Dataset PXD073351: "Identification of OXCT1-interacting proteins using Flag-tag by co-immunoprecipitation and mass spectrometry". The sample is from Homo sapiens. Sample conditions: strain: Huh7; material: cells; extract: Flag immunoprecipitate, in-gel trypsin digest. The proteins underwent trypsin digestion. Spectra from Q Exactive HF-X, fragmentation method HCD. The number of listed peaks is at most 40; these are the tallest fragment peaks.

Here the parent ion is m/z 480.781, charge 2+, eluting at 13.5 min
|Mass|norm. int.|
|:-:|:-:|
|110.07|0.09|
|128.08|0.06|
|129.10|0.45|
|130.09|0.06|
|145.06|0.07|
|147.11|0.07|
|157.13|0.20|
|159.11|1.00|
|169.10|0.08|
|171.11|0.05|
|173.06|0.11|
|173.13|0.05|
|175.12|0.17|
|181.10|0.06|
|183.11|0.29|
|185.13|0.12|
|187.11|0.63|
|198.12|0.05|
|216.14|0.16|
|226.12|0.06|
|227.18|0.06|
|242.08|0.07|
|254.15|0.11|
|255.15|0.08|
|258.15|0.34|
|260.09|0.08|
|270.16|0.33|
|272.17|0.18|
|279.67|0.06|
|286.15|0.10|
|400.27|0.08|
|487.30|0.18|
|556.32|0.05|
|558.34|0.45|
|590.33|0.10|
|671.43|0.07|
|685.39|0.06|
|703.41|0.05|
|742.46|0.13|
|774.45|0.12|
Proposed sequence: KELAKDTR, probable
Mods: none | Formula: C40H73N13O14 | Theoretical neutral mass: 959.5400 Da | Matched intensity: 11% | Cleavages seen: 4 of 7 | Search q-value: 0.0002 | Source protein: ATP-dependent DNA/RNA helicase DHX36 (DHX36, Q9H2U1) | Organism: Homo sapiens
Labelled peaks:
m/z 175.12: y1
m/z 258.15: b2
m/z 590.33: y5
m/z 685.39: b6
m/z 703.41: y6